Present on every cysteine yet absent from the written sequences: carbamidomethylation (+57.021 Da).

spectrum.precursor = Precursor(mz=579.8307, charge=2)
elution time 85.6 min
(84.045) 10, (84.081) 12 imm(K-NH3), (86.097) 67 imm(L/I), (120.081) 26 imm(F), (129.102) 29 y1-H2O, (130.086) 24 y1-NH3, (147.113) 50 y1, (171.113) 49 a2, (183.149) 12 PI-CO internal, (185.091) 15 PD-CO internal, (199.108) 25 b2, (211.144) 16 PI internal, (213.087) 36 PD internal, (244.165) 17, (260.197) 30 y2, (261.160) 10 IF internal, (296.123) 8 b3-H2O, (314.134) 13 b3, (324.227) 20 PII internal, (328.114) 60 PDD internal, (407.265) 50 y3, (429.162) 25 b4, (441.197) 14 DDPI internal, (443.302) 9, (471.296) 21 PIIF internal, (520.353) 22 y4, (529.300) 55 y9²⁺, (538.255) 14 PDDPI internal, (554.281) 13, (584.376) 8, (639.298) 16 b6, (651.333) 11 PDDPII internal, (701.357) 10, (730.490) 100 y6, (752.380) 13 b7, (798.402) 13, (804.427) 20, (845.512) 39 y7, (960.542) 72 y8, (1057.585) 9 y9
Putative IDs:
1) TPDDPIIFLK	0.90
Mods: none
Chemical formula: C55H87N11O16
Calculated monoisotopic mass: 1157.6332 Da
Error: +11.7 ppm
Share of listed intensity explained: 91%
Backbone bonds with an ion: 8 of 9
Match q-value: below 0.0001
Protein: Glutaminase A (SMACR_02525, A0A8S8ZQD4)
Protein positions: 379-388
Specificity: one end was not made by the enzyme
Residues the ladder does not order: P5-I6

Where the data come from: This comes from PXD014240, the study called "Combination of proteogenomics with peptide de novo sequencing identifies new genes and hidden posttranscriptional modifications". The biological material was derived from Sordaria macrospora. Experimental condition: strain: R19027 (wild type); genotype: wild type; genome: PRJNA391581; material: mycelium; time: 7 days; medium: BMM liquid medium; method: trypsin digestion, pH 8. The digesting enzyme was trypsin.